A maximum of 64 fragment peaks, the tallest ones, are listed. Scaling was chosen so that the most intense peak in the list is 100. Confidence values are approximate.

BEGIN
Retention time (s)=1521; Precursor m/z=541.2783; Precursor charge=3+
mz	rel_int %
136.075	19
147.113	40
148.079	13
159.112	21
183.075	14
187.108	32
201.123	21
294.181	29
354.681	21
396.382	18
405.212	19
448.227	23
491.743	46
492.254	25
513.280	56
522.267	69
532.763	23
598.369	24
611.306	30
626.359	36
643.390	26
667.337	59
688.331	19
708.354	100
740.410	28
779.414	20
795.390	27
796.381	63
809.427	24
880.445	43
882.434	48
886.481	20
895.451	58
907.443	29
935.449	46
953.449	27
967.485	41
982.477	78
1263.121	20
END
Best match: LRENLNSSPTSEFK
Probability: 0.99
Modifications: none
Calculated monoisotopic mass: 1620.8107 Da
Explained intensity: 37%
Bond coverage: 8 of 13
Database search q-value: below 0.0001
Protein match: DNA polymerase alpha catalytic subunit A (POL1, P13382)
Protein positions: 163-176
Taxon: Saccharomyces cerevisiae
Precursor neutral mass: 1620.813 Da
Order not fixed by the main ion series: L1-N4, T10-E12
Assignments: y1 = 147.113, y2 = 294.181, y5 = 611.306, y6 = 708.354, y6++ = 354.681, y7 = 795.390, y8 = 882.434, b4 = 513.280, b5 = 626.359, b6 = 740.410, y3-H2O = 405.212, y4-H2O = 492.254, b7-H2O = 809.427, a5 = 598.369

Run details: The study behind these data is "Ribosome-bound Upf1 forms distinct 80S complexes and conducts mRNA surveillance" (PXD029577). Organism of origin: Saccharomyces cerevisiae. The study asks when and how the nonsense-mediated mRNA decay factors Upf1, Upf2 and Upf3 associate with ribosomes in yeast. FLAG-tagged wild-type and mutant Upf proteins were immunopurified with their bound ribosomes, and the input and immunopurified ribosome fractions were analysed by mass spectrometry. Biological triplicates of each strain were measured in technical triplicate. Proteolytic enzyme: trypsin.